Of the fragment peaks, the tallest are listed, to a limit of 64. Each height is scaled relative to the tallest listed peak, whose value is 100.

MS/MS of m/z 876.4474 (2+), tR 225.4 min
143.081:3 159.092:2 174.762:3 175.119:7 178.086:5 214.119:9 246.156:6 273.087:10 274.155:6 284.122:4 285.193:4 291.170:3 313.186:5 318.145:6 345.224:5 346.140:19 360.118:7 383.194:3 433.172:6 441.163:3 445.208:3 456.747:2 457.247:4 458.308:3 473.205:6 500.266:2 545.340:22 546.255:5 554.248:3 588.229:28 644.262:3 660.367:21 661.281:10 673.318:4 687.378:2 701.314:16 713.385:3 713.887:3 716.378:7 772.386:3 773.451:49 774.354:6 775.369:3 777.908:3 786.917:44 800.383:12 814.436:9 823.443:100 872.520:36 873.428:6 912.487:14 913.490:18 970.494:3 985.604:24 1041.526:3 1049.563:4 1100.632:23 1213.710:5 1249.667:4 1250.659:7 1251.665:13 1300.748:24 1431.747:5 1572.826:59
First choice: [+42.0106]-MYDSLDLVIDSIVAR
Chance of being right: 99%
Formula: C77H126N18O26S; Mass error: -0.5 ppm; Explained intensity: 30%; Bond coverage: 12 of 14; Measured neutral mass: 1750.880 Da
What each peak is: 175.12 y1; 246.16 y2; 345.22 y3; 458.31 y4; 545.34 y5; 660.37 y6; 773.45 y7; 872.52 y8; 985.60 y9; 1100.63 y10; 1213.71 y11; 1300.75 y12

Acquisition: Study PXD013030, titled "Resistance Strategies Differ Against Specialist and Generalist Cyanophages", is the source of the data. The sample: organism: Synechococcus; treatment: cyanophage infection. Protease used: trypsin. Fragmentation was carried out by HCD, with Q Exactive as the instrument.